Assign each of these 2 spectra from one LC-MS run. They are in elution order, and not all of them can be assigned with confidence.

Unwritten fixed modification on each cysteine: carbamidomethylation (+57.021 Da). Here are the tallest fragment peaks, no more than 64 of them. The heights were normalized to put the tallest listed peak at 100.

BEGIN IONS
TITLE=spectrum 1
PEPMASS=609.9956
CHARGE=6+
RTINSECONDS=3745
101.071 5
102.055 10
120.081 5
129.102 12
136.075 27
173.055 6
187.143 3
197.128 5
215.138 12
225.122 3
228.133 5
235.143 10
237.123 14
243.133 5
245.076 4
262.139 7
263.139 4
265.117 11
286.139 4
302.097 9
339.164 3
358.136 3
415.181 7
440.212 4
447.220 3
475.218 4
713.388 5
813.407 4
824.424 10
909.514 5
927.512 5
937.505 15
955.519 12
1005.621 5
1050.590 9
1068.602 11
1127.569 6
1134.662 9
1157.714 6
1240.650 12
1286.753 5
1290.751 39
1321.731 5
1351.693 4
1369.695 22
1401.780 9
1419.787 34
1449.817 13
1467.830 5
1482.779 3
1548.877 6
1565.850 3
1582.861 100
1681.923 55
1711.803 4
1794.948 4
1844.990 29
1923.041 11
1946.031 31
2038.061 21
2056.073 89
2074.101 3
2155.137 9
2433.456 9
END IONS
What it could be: unassigned

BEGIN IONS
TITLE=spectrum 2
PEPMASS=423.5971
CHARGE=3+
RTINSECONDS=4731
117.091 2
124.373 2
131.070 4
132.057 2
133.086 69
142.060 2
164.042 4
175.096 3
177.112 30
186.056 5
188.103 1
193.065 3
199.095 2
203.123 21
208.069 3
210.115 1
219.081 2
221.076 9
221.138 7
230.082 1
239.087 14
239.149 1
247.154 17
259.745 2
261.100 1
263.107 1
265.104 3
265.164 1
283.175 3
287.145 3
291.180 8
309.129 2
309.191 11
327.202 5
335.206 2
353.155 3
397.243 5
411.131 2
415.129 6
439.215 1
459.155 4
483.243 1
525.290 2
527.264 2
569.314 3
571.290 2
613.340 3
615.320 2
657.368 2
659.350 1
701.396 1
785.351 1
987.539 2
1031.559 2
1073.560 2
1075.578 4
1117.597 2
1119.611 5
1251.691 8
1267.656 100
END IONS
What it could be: unidentified

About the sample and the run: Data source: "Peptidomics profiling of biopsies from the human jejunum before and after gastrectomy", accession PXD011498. Organism of origin: Homo sapiens. The sample: material: jejunum biopsy tissue; extract: peptides, guanidine HCl homogenate, acetonitrile precipitation, HLB solid phase extraction, reduced and alkylated. Note that the peptides were measured with no protease digestion. Which instrument? Q Exactive.